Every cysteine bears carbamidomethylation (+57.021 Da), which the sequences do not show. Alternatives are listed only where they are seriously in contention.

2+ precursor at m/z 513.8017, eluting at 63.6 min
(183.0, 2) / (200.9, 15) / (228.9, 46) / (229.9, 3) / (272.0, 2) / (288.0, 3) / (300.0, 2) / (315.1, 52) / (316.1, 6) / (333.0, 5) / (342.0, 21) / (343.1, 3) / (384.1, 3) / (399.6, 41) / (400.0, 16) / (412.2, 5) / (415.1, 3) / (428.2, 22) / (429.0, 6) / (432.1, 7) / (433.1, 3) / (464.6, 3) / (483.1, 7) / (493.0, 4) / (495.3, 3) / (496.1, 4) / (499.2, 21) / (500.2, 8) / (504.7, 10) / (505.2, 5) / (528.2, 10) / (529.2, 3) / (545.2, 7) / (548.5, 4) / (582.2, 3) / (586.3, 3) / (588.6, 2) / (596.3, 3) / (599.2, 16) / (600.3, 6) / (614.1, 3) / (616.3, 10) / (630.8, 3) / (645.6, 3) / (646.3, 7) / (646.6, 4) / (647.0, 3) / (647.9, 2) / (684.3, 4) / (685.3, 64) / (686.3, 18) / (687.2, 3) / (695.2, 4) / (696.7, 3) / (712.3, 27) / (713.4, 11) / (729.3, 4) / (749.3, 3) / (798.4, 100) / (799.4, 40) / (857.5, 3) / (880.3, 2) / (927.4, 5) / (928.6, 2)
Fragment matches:
  200.9 a(2) or y(2)-NH3
  228.9 b(2)
  315.1 y(3)
  342.0 b(3)
  399.6 y(7)++
  428.2 y(4)
  429.0 y(4) 13C
  499.2 y(5)
  500.2 y(5) 13C
  504.7 precursor-H2O++
  528.2 b(4)
  529.2 b(4) 13C
  599.2 b(5)
  600.3 b(5) 13C
  684.3 a(6)
  685.3 y(6)
  686.3 y(6) 13C
  712.3 b(6)
  713.4 b(6) 13C
  798.4 y(7)
  799.4 y(7) 13C
  880.3 b(8)
  927.4 y(8)
Candidate: VEIWAIPAK (0.99)
Mods: none
Elemental formula: C50H79N11O12
Mass error: -2.1 ppm
Explained intensity: 77%
Residues the ladder does not order: P7-A8

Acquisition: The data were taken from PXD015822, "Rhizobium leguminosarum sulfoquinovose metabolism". Derived from Rhizobium cf. leguminosarum. Recorded for this sample: material: whole cell lysate; treatment: sulfoquinovose. The protein sample was treated with trypsin for digestion. MS instrument: LTQ Orbitrap Elite | fragmentation: CID. Fragments were measured at unit resolution, so match them within 0.5 m/z.